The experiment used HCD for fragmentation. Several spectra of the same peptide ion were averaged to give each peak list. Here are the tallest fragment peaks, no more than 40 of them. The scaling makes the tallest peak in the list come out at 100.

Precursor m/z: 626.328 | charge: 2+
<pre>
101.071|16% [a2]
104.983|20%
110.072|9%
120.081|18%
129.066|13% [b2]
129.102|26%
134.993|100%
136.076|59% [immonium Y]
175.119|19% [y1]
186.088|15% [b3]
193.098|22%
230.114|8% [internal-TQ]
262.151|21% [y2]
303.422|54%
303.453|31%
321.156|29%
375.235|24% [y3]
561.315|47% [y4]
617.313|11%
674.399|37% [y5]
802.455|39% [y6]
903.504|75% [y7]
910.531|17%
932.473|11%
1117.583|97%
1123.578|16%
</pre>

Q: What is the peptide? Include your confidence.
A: GAGYTQLWLSR
Confidence: 0.99
Alternatives: none found

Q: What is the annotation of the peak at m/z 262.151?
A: The peak at m/z 262.151 comes from y2, that is, the last 2 residues (SR), charge 1+.